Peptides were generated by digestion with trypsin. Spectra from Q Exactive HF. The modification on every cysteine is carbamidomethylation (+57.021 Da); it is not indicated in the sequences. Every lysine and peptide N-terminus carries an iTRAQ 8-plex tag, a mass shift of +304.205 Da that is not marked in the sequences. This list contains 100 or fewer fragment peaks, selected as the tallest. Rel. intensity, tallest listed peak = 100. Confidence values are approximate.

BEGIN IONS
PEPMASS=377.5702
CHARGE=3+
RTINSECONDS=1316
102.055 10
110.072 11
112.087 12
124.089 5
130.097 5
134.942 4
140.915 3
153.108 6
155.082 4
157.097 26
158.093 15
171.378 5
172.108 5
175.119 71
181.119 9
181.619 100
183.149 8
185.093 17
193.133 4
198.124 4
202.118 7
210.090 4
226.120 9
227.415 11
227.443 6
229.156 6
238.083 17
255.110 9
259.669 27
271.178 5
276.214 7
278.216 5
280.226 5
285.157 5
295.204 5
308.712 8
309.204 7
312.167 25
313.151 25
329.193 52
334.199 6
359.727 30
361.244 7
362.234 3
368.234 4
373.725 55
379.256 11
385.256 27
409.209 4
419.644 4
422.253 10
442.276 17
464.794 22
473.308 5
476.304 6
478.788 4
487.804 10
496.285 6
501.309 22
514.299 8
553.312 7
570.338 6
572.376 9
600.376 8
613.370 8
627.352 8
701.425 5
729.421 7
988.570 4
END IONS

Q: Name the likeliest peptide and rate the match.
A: {"GRDIPIR": "good"}

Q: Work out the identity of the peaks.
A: {"175.119": "y1", "385.256": "y3", "193.133": "y3(2+)", "613.370": "y5", "362.234": "b1", "259.669": "b2(2+)", "373.725": "b4(2+)", "422.253": "b5(2+)", "478.788": "b6(2+)", "158.093": "y1-NH3", "271.178": "y2-NH3", "368.234": "y3-NH3", "501.309": "b2-NH3", "729.421": "b4-NH3", "112.087": "immonium R-NH3"}

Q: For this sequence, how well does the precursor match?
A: Calculation gives m/z 377.5698, hence an error of +1.2 ppm.